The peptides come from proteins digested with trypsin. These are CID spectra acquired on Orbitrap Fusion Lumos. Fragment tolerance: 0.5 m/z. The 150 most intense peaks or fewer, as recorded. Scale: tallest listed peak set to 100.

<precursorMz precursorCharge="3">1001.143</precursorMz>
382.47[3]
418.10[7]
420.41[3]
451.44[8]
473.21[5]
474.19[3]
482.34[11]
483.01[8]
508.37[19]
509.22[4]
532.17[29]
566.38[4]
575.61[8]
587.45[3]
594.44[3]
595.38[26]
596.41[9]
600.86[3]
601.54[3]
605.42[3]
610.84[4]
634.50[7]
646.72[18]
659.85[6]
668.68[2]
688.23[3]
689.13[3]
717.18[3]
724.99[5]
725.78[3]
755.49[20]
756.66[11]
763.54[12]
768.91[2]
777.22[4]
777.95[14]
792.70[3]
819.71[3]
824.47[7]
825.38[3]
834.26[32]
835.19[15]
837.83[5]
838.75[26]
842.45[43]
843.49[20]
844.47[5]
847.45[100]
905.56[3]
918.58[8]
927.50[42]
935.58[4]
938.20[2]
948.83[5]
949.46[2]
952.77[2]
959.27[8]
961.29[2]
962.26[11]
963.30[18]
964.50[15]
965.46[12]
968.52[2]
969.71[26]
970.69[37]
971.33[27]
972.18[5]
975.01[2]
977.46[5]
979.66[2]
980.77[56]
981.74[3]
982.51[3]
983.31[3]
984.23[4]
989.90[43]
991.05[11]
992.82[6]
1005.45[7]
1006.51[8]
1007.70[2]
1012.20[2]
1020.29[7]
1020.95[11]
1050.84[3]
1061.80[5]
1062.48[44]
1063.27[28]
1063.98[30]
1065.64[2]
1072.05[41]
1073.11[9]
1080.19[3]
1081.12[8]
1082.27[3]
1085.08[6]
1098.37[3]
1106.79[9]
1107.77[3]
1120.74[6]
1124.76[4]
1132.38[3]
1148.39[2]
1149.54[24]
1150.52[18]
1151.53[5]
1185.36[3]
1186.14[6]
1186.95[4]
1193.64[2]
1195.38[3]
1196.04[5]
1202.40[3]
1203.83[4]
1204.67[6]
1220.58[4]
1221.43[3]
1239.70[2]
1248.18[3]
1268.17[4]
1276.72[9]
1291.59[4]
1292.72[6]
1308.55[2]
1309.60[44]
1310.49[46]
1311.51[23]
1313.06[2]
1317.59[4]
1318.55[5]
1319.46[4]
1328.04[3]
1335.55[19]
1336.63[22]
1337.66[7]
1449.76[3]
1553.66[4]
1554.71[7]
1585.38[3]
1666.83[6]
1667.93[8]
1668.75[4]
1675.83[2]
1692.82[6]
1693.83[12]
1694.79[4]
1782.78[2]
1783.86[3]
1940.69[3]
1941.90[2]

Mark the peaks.
451.44 = y1 +K(tmtpro), 508.37 = y2 +G, 595.38 = y3 +S, 755.49 = y4 +C(cam), 842.45 = y5 +S, 1005.45 = y6 +Y, 1220.58 = y8 +NT, 1335.55 = y9 +D, 724.99 = y10++ +I, 1692.82 = y12 +PF, 970.69 = y14++ +SC(cam), 482.34 = b6++, 1062.48 = b7 +V, 1149.54 = b8 +S, 1309.60 = b9 +C(cam), 1553.66 = b11 +PF, 1666.83 = b12 +I, 834.26 = b12++, 1317.59 = y9-H2O, 1318.55 = y9-NH3, 1291.59 = b9-H2O, 989.90 = b15-H2O++, 509.22 = y2 13C, 596.41 = y3 13C, 756.66 = y4 13C, 843.49 = y5 13C, 1150.52 = b8 13C, 1221.43 = y8 13C, 1319.46 = y9-NH3 13C

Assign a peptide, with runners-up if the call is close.
(tmtpro)-NSQEAEVSC(cam)PFIDNTYSC(cam)SGK(tmtpro) (very high)

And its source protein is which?
RanBP-type and C3HC4-type zinc finger-containing protein 1 (RBCK1, Q9BYM8), residues 315 to 335.

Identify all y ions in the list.
y1, y2, y3, y4, y5, y6, y8, y9, y10, y12 and y14.

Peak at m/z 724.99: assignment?
The ion at m/z 724.99 is y10++, corresponding to the last 10 residues (IDNTYSCSGK), charge 2+.